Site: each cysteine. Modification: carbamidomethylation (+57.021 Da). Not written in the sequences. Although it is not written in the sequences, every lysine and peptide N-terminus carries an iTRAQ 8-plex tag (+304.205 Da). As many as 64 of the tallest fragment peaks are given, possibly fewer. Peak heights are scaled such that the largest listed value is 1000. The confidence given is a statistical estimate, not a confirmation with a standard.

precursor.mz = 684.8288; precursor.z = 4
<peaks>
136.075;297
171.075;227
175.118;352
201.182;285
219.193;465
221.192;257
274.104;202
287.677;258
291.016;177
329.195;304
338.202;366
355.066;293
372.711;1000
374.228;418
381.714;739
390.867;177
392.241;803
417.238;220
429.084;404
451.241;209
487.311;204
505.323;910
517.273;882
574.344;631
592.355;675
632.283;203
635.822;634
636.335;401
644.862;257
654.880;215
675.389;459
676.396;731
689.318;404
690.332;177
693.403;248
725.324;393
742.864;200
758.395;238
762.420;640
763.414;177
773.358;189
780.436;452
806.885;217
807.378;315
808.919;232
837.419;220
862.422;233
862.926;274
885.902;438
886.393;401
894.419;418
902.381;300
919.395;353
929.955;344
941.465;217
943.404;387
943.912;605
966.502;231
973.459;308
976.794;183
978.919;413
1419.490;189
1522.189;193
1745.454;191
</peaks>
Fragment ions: y1 +R 175.12 | y5 517.27 | y7 +GD 689.32 | y10++ +KM(+15.99)T(+79.97) 725.32 | y11++ +Y 806.89 | y13++ +GT 885.90 | y14++ +D 943.40 | y15++ +A 978.92 | b1 +S 392.24 | b2 +I 505.32 | b3 +S 592.36 | b4 +T 693.40 | b5 +S 780.44 | b7 +AD 966.50 | y9-H3PO4 919.40 | y14-H3PO4++ 894.42 | y15-H3PO4++ 929.96 | y16-H3PO4++ 973.46 | b2-H2O 487.31 | b3-H2O 574.34 | b4-H2O 675.39 | b5-H2O 762.42 | internal-SAD 274.10 | imm(Y) 136.08 | y14++ isotope 943.91
Hits:
1) SISTSADGTYKM(+15.99)T(+79.97)GDTGSPR - moderate
2) SISTSADGT(+79.97)YKM(+15.99)TGDTGSPR - very weak
Protein: Protein kinase domain-containing protein (PHATR_7088, B5Y4H6) | Protein positions: 48-67 | Organism: Phaeodactylum tricornutum | Measured neutral mass: 2735.286 Da

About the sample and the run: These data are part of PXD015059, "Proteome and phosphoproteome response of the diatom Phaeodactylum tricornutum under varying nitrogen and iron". Biological source: Phaeodactylum tricornutum. Sample details: material: cells. The enzyme used for digestion was trypsin. The mass spectrometer used for acquisition was LTQ Orbitrap Velos.